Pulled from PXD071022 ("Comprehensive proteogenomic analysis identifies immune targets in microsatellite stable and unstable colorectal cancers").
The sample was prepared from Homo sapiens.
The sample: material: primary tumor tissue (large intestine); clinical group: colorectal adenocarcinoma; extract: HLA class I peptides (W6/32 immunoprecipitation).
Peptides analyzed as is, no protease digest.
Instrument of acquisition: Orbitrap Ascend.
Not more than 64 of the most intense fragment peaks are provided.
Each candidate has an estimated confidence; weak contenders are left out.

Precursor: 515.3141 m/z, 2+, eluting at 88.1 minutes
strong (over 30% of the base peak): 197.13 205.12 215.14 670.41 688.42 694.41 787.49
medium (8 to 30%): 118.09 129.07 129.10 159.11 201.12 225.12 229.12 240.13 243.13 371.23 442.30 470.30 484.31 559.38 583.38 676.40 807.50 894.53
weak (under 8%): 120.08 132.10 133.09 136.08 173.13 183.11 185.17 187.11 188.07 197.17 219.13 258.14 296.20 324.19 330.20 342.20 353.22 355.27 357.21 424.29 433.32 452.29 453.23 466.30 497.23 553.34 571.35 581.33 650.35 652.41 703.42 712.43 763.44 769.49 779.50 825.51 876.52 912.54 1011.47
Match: EIVEKILSV [99%]
Monoisotopic mass: 1028.6118 Da; Precursor error: +1.8 ppm; Share of listed intensity explained: 73%; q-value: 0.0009; Protein's organism: Homo sapiens; Residues the ladder does not order: E1-I2, K5-I6
Interpreted peaks: y1 at 118.09, int(LS-CO) at 173.13, int(LS-H2O) at 183.11, y2-H2O at 187.11, int(LS) at 201.12, y2 at 205.12, a2 at 215.14, b2-H2O at 225.12, int(VE) at 229.12, int(EK-H2O) at 240.13, b2 at 243.13, int(EK) at 258.14, b3-H2O at 324.19, b3 at 342.20, int(EKI-H2O) at 353.22, int(KIL) at 355.27, int(VEK) at 357.21, int(EKI) at 371.23, int(KILS) at 442.30, b4-H2O at 453.23, int(IVEK) at 470.30, int(EKIL) at 484.31, y5 at 559.38, b5-H2O at 581.33, y6-H2O at 670.41, y6 at 688.42, b6-H2O at 694.41, b6 at 712.43, y7-H2O at 769.49, y7 at 787.49, b7-H2O at 807.50, b7 at 825.51, b8-H2O at 894.53, b8 at 912.54